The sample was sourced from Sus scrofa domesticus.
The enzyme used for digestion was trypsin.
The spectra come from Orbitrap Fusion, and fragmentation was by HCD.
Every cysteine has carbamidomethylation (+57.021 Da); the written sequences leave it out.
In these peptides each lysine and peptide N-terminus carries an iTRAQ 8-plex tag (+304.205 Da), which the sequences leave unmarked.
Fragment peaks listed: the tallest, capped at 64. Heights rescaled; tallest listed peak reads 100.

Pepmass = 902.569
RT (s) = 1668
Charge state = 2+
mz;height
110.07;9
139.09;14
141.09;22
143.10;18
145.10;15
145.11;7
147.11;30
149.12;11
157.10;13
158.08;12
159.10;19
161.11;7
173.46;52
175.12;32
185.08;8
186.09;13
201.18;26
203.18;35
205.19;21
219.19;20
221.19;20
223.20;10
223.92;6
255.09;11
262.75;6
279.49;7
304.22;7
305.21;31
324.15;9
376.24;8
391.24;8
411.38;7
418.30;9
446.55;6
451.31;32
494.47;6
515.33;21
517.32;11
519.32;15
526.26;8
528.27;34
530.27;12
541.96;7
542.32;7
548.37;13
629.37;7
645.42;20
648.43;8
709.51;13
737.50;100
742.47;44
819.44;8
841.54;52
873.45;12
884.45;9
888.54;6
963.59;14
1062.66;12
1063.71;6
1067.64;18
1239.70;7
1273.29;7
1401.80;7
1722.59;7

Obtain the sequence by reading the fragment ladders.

The precursor ion at m/z 902.569 carries charge 2+, so its neutral mass is 1803.123 Da.

Here is the y series, read from the C-terminus and starting from water plus a proton (19.018):
y1 451.31: +432.29 = K(+304.21)
y2 548.37: +97.06 = P
y3 645.42: +97.05 = P
y4 742.47: +97.05 = P
y5 841.54: +99.07 = V
y7 1067.64: +226.10 = a mass that would fit E + P
What is left from the last y ion to MH+: 736.49 = K(+304.21) with the terminal +304.21

The b ladder begins at 1.007 (a proton) and is read from the N-terminus:
b1 737.50: +736.49 = K(+304.21) with the terminal +304.21
b3 963.59: +226.09 = a mass that would fit E + P
b4 1062.66: +99.07 = V

These steps get as far as K[226.09 Da]VPPPK, leaving the gaps open.

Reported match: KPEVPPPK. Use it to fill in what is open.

226.09 Da is PE, whose residues add up to 226.095.
Total: 1803.139 Da calculated, 1803.123 Da from the precursor.

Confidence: almost certain, 99%
What each peak is: {"305.21": "tag ion", "451.31": "y1", "548.37": "y2", "645.42": "y3", "709.51": "a1", "737.50": "b1", "742.47": "y4", "841.54": "y5", "963.59": "b3", "1062.66": "b4", "1067.64": "y7"}